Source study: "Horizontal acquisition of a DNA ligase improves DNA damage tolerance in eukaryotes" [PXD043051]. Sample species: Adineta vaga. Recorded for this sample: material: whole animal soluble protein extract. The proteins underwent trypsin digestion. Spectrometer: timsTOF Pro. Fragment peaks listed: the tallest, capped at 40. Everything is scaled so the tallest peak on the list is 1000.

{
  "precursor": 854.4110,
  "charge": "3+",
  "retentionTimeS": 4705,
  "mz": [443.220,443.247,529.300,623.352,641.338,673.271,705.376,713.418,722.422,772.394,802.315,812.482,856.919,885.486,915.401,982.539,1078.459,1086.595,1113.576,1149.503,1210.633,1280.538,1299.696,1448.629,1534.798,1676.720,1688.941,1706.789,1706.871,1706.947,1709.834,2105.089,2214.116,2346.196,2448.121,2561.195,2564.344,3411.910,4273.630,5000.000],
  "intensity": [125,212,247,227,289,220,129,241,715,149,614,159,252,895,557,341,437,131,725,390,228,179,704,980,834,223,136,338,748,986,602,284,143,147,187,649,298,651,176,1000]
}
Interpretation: IPLQGNVYPMPAMAYIEDDHMR (likely); LPLQGNVYPMPAMAYIEDDHMR (long shot)
Neutral mass: 2560.211 Da
Assigned peaks for the leading candidate:
443.22,y3
623.35,b6
673.27,y5
722.42,b7
802.32,y6
885.49,b8
915.40,y7
982.54,b9
1078.46,y8
1113.58,b10
1149.50,y9
1210.63,b11
1280.54,y10
1448.63,y12
1676.72,y14
2448.12,y21
2561.20,precursor